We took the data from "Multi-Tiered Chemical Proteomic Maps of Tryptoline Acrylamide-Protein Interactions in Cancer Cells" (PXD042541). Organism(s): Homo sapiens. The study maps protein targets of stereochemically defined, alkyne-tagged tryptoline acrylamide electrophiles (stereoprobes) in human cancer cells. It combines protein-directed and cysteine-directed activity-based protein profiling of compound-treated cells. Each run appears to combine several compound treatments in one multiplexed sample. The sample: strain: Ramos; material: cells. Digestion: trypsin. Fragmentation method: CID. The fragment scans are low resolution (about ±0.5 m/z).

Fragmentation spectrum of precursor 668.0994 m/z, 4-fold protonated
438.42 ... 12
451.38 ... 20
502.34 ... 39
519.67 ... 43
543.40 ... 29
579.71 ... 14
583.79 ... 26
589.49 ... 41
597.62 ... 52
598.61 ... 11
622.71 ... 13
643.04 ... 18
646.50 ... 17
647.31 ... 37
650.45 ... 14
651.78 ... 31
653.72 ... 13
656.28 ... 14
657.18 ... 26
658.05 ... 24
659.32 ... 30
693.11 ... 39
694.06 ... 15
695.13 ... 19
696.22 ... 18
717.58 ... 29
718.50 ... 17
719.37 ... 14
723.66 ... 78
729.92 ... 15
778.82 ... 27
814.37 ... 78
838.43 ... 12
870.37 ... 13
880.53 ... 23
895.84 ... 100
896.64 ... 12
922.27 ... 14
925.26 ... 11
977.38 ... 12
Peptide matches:
1. (tmtpro)-K(tmtpro)AEDLFQDAYYQSPETR [0.99]
Calculated mass: 2668.3630 Da | Mass error: +2.1 ppm | Matched intensity: 39% | Cleavages seen: 8 of 16 | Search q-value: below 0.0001 | Taxon: Homo sapiens | Neutral mass: 2668.368 Da
Fragment annotation: {"502.34": "y4", "583.79": "b5²⁺", "589.49": "y5", "657.18": "b6²⁺", "717.58": "y6", "718.50": "y6 13C", "778.82": "b8²⁺", "814.37": "b9²⁺", "880.53": "y7", "895.84": "b10²⁺", "977.38": "b11²⁺"}